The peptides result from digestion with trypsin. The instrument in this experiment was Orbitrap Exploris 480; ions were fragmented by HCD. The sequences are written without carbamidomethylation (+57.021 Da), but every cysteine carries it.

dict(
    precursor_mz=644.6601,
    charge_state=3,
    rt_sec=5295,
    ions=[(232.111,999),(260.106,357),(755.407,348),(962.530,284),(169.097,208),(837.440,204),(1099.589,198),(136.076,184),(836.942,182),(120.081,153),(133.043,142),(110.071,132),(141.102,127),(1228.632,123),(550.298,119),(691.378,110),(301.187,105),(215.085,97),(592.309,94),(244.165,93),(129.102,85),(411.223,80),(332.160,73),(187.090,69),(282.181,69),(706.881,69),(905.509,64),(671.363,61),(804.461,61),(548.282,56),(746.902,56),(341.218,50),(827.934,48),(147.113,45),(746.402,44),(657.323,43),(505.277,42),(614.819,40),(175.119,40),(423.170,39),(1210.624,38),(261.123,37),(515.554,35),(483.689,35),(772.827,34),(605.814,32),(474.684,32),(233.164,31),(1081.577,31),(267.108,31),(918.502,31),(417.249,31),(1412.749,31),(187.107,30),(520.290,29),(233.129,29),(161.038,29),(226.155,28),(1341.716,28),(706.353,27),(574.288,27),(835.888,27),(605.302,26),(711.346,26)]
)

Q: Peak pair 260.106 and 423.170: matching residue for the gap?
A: They sit 163.064 apart, and that matches tyrosine (Y) (residue mass 163.063).

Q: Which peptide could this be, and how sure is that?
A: CVYPAIEHGTIVSGFGPK [near certain, 99%]

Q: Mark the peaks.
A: 232.11: a2, 260.11: b2, 755.41: y15++, 962.53: y10, 169.10: int PA, 837.44: y16++ iso1, 1099.59: y11, 136.08: imm. Y, 836.94: y16++, 120.08: imm. F, 133.04: a1, 110.07: imm. H, 141.10: int PA-CO, 1228.63: y12, 550.30: y11++, 691.38: y7, 301.19: y3, 592.31: y6, 244.17: y2, 129.10: y1-H2O, 411.22: int PAIE, 332.16: int YPA, 282.18: int PAI, 706.88: y14++, 905.51: y9, 671.36: y13++, 804.46: y8, 548.28: int PAIEH, 746.90: y15-H2O++ iso1, 827.93: y16-H2O++, 147.11: y1, 746.40: y15-H2O++, 505.28: y5, 614.82: y12++, 423.17: b3, 1210.62: y12-H2O, 261.12: int YP, 605.81: y12-H2O++, 1081.58: y11-H2O, 267.11: int EH, 1412.75: y14, 187.11: int VS, 233.13: int YP-CO, 226.16: y2-H2O, 1341.72: y13, 605.30: int PAIEHG

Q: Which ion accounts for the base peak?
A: The peak at m/z 232.111 belongs to a2, i.e. the first 2 residues (CV), charge 1+, minus CO.

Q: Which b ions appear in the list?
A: b2 and b3.

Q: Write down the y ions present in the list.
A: y1, y2, y3, y5, y6, y7, y8, y9, y10, y11, y12, y13, y14, y15 and y16.

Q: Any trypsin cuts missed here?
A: No missed cleavages.